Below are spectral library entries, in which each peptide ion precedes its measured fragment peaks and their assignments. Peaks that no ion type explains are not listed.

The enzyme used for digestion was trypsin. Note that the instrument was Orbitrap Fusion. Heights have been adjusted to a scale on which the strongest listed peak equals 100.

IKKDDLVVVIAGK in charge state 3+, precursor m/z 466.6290
129.102	30	y1-H2O
147.113	11	y1
171.149	20	int. VV-CO
185.165	10	int. LV-CO
186.124	7	y2-H2O
199.144	19	int. VV
204.134	29	y2
213.160	8	int. LV
275.171	60	y3
300.671	6	b5²⁺
312.228	8	int. LVV
357.213	10	b6²⁺
388.255	67	y4
406.747	22	b7²⁺
456.282	12	b8²⁺
487.324	76	y5
578.851	6	y11²⁺
586.392	100	y6
600.335	31	b5
642.898	12	y12²⁺
685.455	16	y7
713.419	37	b6
812.487	43	b7
911.555	15	b8
Probability: 0.99

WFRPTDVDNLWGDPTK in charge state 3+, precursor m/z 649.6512
159.091	26	W immonium
343.661	11	y6-NH3²⁺
345.213	56	y3
393.682	6	b6-NH3²⁺
460.240	7	y4
490.255	7	b3
500.730	9	b8-NH3²⁺
509.244	7	b8²⁺
517.261	52	y5
557.755	9	b9-NH3²⁺
566.264	14	b9²⁺
622.806	11	b10²⁺
685.330	5	y6-H2O
703.340	100	y6
803.382	29	b6
816.421	12	y7
872.423	6	y15-NH3²⁺
880.929	7	y15²⁺
902.450	11	b7
930.465	11	y8
1000.458	5	b8-NH3
1017.476	29	b8
1028.468	5	y9-NH3
1045.496	7	y9
1114.497	7	b9-NH3
1131.518	44	b9
1216.608	7	a10
1244.600	15	b10
Probability: 0.99